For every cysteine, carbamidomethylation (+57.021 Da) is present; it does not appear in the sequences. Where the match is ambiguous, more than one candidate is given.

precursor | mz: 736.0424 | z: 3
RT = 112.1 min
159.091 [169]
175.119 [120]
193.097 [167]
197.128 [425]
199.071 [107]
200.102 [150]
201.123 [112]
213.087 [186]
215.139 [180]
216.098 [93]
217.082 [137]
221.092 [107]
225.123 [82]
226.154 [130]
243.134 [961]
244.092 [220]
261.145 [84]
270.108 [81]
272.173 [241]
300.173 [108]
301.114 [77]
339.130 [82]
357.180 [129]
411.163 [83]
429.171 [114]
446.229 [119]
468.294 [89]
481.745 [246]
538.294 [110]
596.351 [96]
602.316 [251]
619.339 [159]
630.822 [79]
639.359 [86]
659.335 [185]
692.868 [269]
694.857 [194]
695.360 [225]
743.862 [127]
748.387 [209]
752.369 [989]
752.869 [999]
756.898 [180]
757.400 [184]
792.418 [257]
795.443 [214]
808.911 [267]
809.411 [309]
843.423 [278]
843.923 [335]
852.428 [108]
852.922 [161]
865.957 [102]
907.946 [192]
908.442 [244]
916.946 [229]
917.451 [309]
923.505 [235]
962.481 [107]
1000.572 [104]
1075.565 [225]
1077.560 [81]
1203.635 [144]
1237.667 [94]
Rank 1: KPQWVHDAIQGGADISELEI (prob. 99%)
Chemical formula: C98H152N26O32
Bonds covered: 14 of 19
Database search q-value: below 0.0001
From protein: DNA-binding protein, H-NS family (SPO0367, Q5LXF9)
Protein positions: 86-105
Precursor neutral mass: 2205.105 Da
Residues whose order the peaks leave open: K1-P2, Q3-V5, H6-D7, E19-I20
Labelled peaks: 261.145 y2; 226.154 b2; 639.359 b5; 446.229 b7++; 962.481 b8; 481.745 b8++; 1075.565 b9; 1203.635 b10; 602.316 b10++; 630.822 b11++; 659.335 b12++; 694.857 b13++; 752.369 b14++; 808.911 b15++; 852.428 b16++; 916.946 b17++; 243.134 y2-H2O; 743.862 b14-NH3++; 843.423 b16-H2O++; 907.946 b17-H2O++; 908.442 b17-NH3++; 199.071 int(SE-H2O); 201.123 int(IS); 217.082 int(SE); 244.092 int(GAD); 301.114 int(GGAD); 159.091 W immonium; 695.360 b13++ iso1; 752.869 b14++ iso1; 809.411 b15++ iso1; 843.923 b16-H2O++ iso1; 917.451 b17++ iso1

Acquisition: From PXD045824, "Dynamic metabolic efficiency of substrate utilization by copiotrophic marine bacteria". Species in the dataset: Alteromonas macleodii and Ruegeria pomeroyi DSS-3. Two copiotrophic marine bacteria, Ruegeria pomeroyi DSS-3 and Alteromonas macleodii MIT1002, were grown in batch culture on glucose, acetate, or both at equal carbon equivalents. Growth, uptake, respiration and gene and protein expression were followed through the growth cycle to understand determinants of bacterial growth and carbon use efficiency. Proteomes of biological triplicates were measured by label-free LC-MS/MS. Experimental condition: strain: DSS-3; material: cells; medium: acetate. Digestion protease: trypsin. Instrument used: Orbitrap Fusion.